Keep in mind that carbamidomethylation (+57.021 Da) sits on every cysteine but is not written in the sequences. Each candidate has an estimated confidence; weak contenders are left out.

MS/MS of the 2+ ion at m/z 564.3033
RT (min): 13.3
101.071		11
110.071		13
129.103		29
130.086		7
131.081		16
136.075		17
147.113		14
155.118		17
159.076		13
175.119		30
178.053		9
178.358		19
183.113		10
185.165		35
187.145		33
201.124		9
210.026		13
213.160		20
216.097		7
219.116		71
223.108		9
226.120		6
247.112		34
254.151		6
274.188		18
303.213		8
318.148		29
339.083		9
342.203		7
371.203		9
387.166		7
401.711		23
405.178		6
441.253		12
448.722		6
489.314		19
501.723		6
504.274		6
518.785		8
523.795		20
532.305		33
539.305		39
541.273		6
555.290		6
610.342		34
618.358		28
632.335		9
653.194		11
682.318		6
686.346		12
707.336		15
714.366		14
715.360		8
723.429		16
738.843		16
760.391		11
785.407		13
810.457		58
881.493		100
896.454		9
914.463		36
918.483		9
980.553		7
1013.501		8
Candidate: M(ox)VASLAHQVR
Probability correct: 99%
Alternatives: none close
Chemical formula: C47H82N16O14S; Explained intensity: 50%; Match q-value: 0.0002; Protein: histidine kinase (VC_2136, H9L4P6); Residues: 129-138; Species: Vibrio cholerae; Measured neutral mass: 1126.592 Da
Peak assignments:
imm(Q): 101.071
imm(H): 110.071
AS-CO internal: 131.081
AS internal: 159.076
y1: 175.119
b2-CH4SO: 183.113
SL internal: 201.124
a2: 219.116
b2: 247.112
b3-CH4SO: 254.151
y2: 274.188
b3: 318.148
b4-H2O: 387.166
b4: 405.178
y8^2: 441.253
prec-CH4SO^2: 532.305
y4: 539.305
prec-H2O^2: 555.290
y5: 610.342
y6: 723.429
y7: 810.457
y8: 881.493
y9: 980.553

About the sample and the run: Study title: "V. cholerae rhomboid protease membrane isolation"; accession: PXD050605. Sample species: Vibrio cholerae O1 biovar El Tor str. N16961. Cells lysed by French Press, membranes pelleted by ultracentrifugation, SDS-PAGE gel cut into 10 bands, in-gel trypsin digestion, nanoLC-MS/MS on Orbitrap Fusion Lumos, data-dependent acquisition. Proteolysis was carried out with trypsin. Note that the instrument was Orbitrap Fusion Lumos.